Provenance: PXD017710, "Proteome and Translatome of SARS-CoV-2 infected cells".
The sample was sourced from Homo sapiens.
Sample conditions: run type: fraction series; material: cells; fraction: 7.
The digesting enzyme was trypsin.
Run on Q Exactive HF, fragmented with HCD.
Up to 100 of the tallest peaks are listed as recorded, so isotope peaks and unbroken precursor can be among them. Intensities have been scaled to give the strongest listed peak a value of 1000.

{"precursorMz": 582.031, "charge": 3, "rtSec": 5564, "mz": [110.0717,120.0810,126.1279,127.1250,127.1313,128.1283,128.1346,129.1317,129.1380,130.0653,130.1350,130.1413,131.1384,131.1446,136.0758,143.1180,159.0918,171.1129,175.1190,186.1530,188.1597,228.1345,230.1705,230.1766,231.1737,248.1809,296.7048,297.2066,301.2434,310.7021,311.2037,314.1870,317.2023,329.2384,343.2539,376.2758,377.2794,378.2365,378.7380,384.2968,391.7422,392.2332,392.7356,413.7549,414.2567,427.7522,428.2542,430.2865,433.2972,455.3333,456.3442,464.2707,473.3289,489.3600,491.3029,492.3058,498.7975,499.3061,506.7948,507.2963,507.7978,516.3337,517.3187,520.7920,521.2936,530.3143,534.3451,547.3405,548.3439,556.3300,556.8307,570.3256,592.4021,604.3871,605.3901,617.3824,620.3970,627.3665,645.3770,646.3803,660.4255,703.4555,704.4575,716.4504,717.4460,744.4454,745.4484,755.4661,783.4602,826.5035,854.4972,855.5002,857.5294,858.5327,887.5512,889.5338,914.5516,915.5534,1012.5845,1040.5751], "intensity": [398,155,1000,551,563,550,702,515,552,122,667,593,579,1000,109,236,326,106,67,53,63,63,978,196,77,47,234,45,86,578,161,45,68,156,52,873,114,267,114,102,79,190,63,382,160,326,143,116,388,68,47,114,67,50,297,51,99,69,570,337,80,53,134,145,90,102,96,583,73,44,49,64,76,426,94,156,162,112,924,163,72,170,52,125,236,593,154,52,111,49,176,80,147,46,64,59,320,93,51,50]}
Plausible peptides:
#1 [TMT6plex]-VTSQVLGLGINGK[TMT6plex] - 99%
Mods: a TMT 6/10/11-plex tag on the N-terminus and a TMT 6/10/11-plex tag on K13 | Calculated monoisotopic mass: 1743.0660 Da | Bond coverage: 12 of 12 | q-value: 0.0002 | Source protein: MAP kinase-activated protein kinase 2 (MAPKAPK2, P49137) | Protein's organism: Homo sapiens | Measured neutral mass: 1743.071 Da | Order not fixed by the main ion series: none
Assignments: 126.1279 (reporter), 127.1250 (reporter), 127.1313 (reporter), 128.1283 (reporter), 128.1346 (reporter), 129.1317 (reporter), 129.1380 (reporter), 130.1350 (reporter), 130.1413 (reporter), 131.1384 (reporter), 131.1446 (reporter), 228.1345 (internal GLG), 230.1705 (intact tag), 231.1737 (intact tag M+1), 301.2434 (a1), 329.2384 (b1), 376.2758 (y1), 377.2794 (y1 M+1), 430.2865 (b2), 433.2972 (y2), 499.3061 (b3-H2O), 517.3187 (b3), 530.3143 (y3-NH3), 547.3405 (y3), 548.3439 (y3 M+1), 617.3824 (a4), 627.3665 (b4-H2O), 645.3770 (b4), 646.3803 (b4 M+1), 660.4255 (y4), 716.4504 (a5), 717.4460 (y5), 744.4454 (b5), 745.4484 (b5 M+1), 857.5294 (b6), 858.5327 (b6 M+1), 887.5512 (y7), 914.5516 (b7), 915.5534 (b7 M+1)